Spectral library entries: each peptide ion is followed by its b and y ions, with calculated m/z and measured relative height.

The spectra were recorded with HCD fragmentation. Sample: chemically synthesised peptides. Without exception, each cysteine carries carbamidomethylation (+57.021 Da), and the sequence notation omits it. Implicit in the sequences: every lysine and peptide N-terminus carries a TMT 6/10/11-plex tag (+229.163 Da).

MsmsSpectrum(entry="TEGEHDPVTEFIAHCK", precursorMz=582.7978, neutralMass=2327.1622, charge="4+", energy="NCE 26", peak_list=[(898.410, 9, "b6"), (828.409, 7, "b13^2+"), (792.891, 5, "b12^2+"), (773.400, 24, "y11^2+"), (744.402, 7, "y4"), (736.349, 11, "b11^2+"), (715.887, 100, "y10^2+"), (673.365, 9, "y3"), (667.360, 6, "y9^2+"), (662.815, 10, "b10^2+"), (646.325, 12, "b4"), (623.644, 2, "y14^3+"), (617.826, 17, "y8^2+"), (598.293, 10, "b9^2+"), (567.302, 6, "y7^2+"), (561.622, 9, "y12^3+"), (547.769, 3, "b8^2+"), (536.306, 15, "y2"), (515.936, 2, "y11^3+"), (502.781, 2, "y6^2+"), (498.235, 6, "b7^2+"), (477.594, 13, "y10^3+"), (460.260, 2, "b2"), (449.709, 98, "b6^2+"), (392.195, 17, "b5^2+"), (376.276, 7, "y1"), (372.705, 5, "y4^2+"), (337.186, 11, "y3^2+")])

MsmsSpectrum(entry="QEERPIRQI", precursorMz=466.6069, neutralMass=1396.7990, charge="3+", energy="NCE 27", peak_list=[(626.398, 16, "y5"), (616.314, 5, "b3"), (569.830, 5, "b7^2+"), (491.780, 5, "b6^2+"), (487.271, 48, "b2"), (456.275, 100, "y7^2+"), (416.262, 1, "y3"), (391.753, 9, "y6^2+"), (386.711, 21, "b4^2+"), (358.229, 4, "b1"), (313.703, 4, "y5^2+"), (132.102, 1, "y1")])

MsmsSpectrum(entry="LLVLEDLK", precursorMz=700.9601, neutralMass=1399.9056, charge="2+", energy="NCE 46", peak_list=[(1058.666, 2, "y7"), (945.582, 3, "y6"), (912.560, 8, "b6"), (846.513, 5, "y5"), (797.533, 3, "b5"), (733.429, 5, "y4"), (668.491, 7, "b4"), (604.387, 8, "y3"), (555.407, 30, "b3"), (489.360, 35, "y2"), (456.338, 74, "b2"), (376.276, 28, "y1"), (343.254, 100, "b1")])